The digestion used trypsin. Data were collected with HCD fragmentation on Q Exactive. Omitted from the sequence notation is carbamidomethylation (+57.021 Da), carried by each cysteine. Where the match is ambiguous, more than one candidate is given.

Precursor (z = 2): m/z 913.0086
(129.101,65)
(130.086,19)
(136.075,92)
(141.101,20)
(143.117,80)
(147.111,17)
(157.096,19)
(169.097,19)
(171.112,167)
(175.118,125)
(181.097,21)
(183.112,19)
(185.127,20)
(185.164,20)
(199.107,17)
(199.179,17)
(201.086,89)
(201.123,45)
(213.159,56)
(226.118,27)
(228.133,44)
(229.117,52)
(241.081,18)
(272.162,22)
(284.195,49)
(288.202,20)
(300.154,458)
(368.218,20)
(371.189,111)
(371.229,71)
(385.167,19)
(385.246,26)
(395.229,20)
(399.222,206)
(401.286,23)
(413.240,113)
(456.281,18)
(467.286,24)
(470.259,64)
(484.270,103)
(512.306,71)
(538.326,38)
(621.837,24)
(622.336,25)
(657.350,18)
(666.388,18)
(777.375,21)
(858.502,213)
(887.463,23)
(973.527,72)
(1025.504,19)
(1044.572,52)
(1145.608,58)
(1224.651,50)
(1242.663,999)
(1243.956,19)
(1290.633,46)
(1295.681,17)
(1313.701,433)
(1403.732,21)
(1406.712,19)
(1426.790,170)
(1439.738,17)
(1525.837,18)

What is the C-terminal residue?
R = arginine.

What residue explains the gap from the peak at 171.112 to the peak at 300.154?
The gap amounts to 129.042; the matching residue is glutamate (E) at residue mass 129.043.

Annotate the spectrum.
y12 1242.663; b3 300.154; y13 1313.701; y8 858.502; b4 399.222; y14 1426.790; b2 171.112; y1 175.118; internal-AEVI 413.240; internal-AE 201.086; a2 143.117; y9 973.527; a4 371.229; b5 512.306; y11 1145.608; internal-VI 213.159; internal-EV 229.117; y10 1044.572; y12-H2O 1224.651; internal-VIA 284.195; internal-EV-CO 201.123; y12^2+ M+1 622.336; y12^2+ 621.837; y3 401.286; a3 272.162; internal-PT-H2O 181.097; internal-VI-CO 185.164; y2 288.202; internal-AP-CO 141.101; internal-IA 185.127; internal-AP 169.097; b15-H2O 1406.712; y13^2+ 657.350; internal-PT 199.107; b14 1295.681

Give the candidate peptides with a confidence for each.
VAEVIAPTADGTAVELIR
Estimated probability: 0.99
Close rivals: none close